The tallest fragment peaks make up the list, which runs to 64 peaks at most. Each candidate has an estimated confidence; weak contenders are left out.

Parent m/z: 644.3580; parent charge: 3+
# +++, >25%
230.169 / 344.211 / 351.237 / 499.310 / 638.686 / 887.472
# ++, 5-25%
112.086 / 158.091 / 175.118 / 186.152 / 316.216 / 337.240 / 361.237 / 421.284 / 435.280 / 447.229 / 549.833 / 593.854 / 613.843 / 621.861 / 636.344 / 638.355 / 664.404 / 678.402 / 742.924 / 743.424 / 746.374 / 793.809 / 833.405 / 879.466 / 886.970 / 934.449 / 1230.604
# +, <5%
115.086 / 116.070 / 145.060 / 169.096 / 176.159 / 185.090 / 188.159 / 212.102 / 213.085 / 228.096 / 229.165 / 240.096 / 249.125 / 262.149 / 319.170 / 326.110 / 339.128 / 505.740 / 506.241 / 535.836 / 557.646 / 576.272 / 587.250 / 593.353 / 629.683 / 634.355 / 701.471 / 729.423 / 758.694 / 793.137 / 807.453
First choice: (tmt)-NK(tmt)PAQTSGLEQGSR, 0.99
Modified residues: a TMT 6/10/11-plex tag on the N-terminus and a TMT 6/10/11-plex tag on K2 | Precursor error: -6.0 ppm | Cleavages seen: 12 of 13 | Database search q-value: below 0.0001 | Species: Rattus norvegicus | Order not fixed by the main ion series: P3-A4
Peak labels: 230.17 -> tag ion | 344.21 -> b(1) | 351.24 -> b(2)(2+) | 499.31 -> b(5)(2+) | 638.69 -> p-NH3(3+) | 175.12 -> y(1) | 158.09 -> y(1)-NH3 | 447.23 -> y(4) | 1230.60 -> y(12) | 549.83 -> b(6)(2+) | 833.41 -> y(8) | 638.36 -> p-H2O(3+) | 316.22 -> a(1) | 678.40 -> b(9)(2+) | 934.45 -> y(9) | 743.42 -> b(10)(2+)+i | 746.37 -> y(7) | 742.92 -> b(10)(2+) | 435.28 -> b(4)(2+) | 112.09 -> R-NH3 immonium | 621.86 -> b(8)(2+) | 593.35 -> b(7)(2+) | 701.47 -> b(2) | 576.27 -> y(5) | 319.17 -> y(3) | 169.10 -> int(PA) | 262.15 -> y(2) | 145.06 -> int(SG)

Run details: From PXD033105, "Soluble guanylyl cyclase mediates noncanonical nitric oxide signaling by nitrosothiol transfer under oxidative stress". Organisms in this study: Mus musculus and Rattus norvegicus. The proteins were cleaved with trypsin. Which instrument? Q Exactive HF.